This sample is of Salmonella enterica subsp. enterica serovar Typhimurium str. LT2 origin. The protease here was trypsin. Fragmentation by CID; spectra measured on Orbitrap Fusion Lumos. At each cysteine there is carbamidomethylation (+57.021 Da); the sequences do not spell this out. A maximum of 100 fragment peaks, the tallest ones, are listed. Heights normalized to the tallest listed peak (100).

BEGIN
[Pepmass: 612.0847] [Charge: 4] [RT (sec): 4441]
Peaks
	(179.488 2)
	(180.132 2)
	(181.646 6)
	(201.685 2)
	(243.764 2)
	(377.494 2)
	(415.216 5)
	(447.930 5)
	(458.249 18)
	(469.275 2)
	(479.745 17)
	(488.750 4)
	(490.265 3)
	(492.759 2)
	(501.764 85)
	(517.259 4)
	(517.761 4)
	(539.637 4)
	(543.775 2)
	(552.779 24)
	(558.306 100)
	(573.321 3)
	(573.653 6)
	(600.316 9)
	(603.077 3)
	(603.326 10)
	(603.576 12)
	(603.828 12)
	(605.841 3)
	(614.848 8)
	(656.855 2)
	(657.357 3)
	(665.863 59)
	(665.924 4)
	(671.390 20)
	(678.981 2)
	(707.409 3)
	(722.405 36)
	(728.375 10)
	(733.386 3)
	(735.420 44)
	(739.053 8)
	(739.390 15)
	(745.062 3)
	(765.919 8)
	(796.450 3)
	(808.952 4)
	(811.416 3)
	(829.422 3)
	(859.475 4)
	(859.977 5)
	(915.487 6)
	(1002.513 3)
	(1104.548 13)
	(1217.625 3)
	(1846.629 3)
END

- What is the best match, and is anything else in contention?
  LVQQMQTFGALLLSPADTDKLR [very strong]

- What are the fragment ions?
  y(8)+ at 915.49 | y(8)++ at 458.25 | y(9)+ at 1002.51 | y(9)++ at 501.76 | y(10)++ at 558.31 | y(11)++ at 614.85 | y(12)++ at 671.39 | y(12)+++ at 447.93 | y(14)++ at 735.42 | y(15)++ at 808.95 | y(15)+++ at 539.64 | y(16)++ at 859.48 | y(16)+++ at 573.32 | y(20)+++ at 745.06 | b(4)+ at 469.28 | b(5)+ at 600.32 | b(6)+ at 728.38 | b(7)+ at 829.42 | b(10)+ at 1104.55 | b(11)+ at 1217.63 | y(9)-H2O++ at 492.76 | y(11)-H2O++ at 605.84 | b(7)-H2O+ at 811.42 | y(16)+++ M+1 at 573.65 | y(16)++ M+1 at 859.98

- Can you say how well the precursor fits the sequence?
  Theoretical m/z 612.0847; mass error 0.0 ppm.

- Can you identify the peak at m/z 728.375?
  The ion observed at m/z 728.375 is b(6)+. It represents the first 6 residues (LVQQMQ), charge 1+.

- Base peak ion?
  m/z: 558.306 | Ion: y(10)++ | Description: the last 10 residues (LSPADTDKLR), charge 2+

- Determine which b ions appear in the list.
  b4, b5, b6, b7, b10 and b11.